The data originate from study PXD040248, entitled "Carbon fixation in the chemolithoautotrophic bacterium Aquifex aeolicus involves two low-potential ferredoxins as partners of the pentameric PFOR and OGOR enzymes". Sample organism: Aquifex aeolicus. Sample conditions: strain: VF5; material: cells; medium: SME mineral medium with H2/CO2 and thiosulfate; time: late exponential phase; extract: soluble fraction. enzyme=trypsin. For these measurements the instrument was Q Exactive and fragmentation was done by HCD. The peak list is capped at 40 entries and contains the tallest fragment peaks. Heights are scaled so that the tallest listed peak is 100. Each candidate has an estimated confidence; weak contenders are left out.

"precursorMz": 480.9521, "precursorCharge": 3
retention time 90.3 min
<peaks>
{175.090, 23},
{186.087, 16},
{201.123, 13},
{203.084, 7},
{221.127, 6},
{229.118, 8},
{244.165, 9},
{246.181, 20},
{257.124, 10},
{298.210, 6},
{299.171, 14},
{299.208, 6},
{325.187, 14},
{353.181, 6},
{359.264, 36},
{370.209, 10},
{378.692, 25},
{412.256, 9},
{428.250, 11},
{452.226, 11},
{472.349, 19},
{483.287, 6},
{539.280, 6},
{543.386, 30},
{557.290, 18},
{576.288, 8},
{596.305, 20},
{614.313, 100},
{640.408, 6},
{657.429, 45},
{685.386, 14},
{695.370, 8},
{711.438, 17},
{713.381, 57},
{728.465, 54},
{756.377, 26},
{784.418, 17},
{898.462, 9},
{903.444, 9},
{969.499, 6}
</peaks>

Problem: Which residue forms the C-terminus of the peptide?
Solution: Lysine, i.e. K.

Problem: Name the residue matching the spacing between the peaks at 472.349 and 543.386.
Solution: gap=71.037; residue=alanine (A); residue mass=71.037

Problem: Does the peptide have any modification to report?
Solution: None to report.

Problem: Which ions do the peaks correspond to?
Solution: 246.181 = y2+; 359.264 = y3+; 472.349 = y4+; 543.386 = y5+; 657.429 = y6+; 728.465 = y7+; 299.208 = b3+; 428.250 = b4+; 557.290 = b5+; 614.313 = b6+; 713.381 = b7+; 784.418 = b8+; 898.462 = b9+; 969.499 = b10+; 640.408 = y6-NH3+; 711.438 = y7-NH3+; 539.280 = b5-H2O+; 596.305 = b6-H2O+; 695.370 = b7-H2O+; 685.386 = a7+; 186.087 = int AN; 257.124 = int ANA; 298.210 = int AIL; 299.171 = int NAI; 370.209 = int ANAI; 412.256 = int NAIL

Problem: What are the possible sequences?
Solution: KGIEEGVANAILVK
Chance of being right: 99%
Other contenders: -

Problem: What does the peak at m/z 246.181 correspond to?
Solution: The peak at m/z 246.181 comes from y2+, that is, the last 2 residues (VK), charge 1+.

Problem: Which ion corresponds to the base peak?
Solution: At m/z 614.313 the ion is b6+, which denotes the first 6 residues (KGIEEG), charge 1+.